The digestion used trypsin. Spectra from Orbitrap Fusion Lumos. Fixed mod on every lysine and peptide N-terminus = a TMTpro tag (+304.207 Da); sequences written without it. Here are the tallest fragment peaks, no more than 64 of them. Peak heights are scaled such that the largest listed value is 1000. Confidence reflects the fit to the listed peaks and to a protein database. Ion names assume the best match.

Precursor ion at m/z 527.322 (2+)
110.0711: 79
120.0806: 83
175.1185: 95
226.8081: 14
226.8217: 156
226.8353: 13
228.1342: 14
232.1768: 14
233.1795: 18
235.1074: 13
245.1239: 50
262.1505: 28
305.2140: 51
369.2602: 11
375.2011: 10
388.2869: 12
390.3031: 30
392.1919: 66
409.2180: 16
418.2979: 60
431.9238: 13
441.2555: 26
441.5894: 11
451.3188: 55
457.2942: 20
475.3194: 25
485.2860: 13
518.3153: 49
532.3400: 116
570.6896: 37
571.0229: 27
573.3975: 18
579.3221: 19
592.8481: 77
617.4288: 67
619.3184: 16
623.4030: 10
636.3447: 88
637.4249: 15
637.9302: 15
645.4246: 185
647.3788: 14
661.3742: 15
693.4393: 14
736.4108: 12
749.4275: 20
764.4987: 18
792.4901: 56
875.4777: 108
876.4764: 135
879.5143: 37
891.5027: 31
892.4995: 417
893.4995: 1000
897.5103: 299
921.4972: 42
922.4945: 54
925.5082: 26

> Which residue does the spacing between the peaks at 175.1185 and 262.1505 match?
With a residue mass of 87.0320, serine (S) matches the gap of 87.0320.

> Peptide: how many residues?
7 residues.

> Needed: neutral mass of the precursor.
1052.629 Da; that is (m/z − 1.00728) times 2.

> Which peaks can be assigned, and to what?
120.0806 (imm F); 175.1185 (y1+); 228.1342 (internal GGI); 245.1239 (y2-NH3+); 262.1505 (y2+); 305.2140 (intact tag); 375.2011 (internal GGIF); 390.3031 (a1+); 392.1919 (y3-NH3+); 409.2180 (y3+); 418.2979 (b1+); 475.3194 (b2+); 518.3153 (parent-H2O++); 532.3400 (b3+); 579.3221 (y5+); 617.4288 (a4+); 619.3184 (y6-NH3+); 636.3447 (y6+); 645.4246 (b4+); 764.4987 (a5+); 792.4901 (b5+)

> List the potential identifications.
LGGIFSR [high, 99%]

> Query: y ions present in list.
y1, y2, y3, y5 and y6.